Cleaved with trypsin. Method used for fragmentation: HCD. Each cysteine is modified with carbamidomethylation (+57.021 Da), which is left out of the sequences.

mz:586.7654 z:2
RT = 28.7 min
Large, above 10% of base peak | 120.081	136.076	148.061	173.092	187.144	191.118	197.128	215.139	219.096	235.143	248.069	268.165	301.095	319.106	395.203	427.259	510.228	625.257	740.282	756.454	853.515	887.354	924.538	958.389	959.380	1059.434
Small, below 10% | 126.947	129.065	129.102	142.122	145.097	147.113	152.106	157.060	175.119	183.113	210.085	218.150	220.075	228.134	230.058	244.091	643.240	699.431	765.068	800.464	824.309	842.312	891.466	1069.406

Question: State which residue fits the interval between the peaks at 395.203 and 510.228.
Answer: The interval measures 115.025 and matches aspartate (D), residue mass 115.027.

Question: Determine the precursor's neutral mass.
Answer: Applying (m/z − 1.00728) × 2 yields 1171.516 Da.

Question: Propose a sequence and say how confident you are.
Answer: LTAFDDDYGR
Conf.: 99%

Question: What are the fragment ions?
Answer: immonium F at 120.08 | immonium Y at 136.08 | internal TA-CO at 145.10 | internal TA at 173.09 | y1 at 175.12 | a2 at 187.14 | b2-H2O at 197.13 | b2 at 215.14 | b3-H2O at 268.17 | y3 at 395.20 | y4 at 510.23 | y5 at 625.26 | y6 at 740.28 | y7 at 887.35 | y8 at 958.39 | y9 at 1059.43

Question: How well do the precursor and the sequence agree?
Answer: Theory gives m/z 586.7646; the error is then +1.4 ppm.

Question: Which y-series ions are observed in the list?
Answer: y1, y3, y4, y5, y6, y7, y8 and y9.